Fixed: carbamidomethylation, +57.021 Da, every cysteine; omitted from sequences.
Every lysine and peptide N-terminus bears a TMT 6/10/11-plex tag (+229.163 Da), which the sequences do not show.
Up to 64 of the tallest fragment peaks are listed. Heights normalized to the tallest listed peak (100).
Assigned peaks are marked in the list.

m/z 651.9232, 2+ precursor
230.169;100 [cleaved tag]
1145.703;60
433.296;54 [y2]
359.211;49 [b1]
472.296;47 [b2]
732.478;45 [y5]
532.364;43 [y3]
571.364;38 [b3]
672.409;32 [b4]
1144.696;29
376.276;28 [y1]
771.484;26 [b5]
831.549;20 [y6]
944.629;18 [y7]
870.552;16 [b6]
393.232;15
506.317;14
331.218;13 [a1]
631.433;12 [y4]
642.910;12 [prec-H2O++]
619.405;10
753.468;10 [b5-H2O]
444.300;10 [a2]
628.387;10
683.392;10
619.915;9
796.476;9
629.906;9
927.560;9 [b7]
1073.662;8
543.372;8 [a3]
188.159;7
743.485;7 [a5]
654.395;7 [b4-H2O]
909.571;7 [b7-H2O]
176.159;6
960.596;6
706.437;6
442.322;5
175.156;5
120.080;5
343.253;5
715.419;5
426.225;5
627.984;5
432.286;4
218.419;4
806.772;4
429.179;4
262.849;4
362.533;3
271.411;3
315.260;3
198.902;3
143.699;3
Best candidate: ELVTVVGK - 0.99
PTMs: only the fixed ones
Elemental formula: C54[13C]8H109N11[15N]2O16
Precursor error: -0.4 ppm
Explained intensity: 68%
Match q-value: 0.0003
Protein match: Prosaposin (PSAP, O13035)
Residues: 69-76
Neutral mass: 1301.832 Da
Order not shown by the fragments: none

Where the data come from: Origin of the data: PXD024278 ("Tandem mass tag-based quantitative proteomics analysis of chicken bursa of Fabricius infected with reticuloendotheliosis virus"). The sample is from Gallus gallus. The study examines how reticuloendotheliosis virus infection changes the proteome of the chicken bursa of Fabricius over time. Uninfected control chickens were compared with chickens 7, 14, 21 and 28 days after intraperitoneal infection, three chickens per group, using TMT labelling with all groups pooled in each multiplexed set. The sample: strain: specific-pathogen-free chicken; material: bursa of Fabricius; fraction: 5. Enzyme used for proteolysis: trypsin. Spectra were recorded on Q Exactive Plus using HCD fragmentation.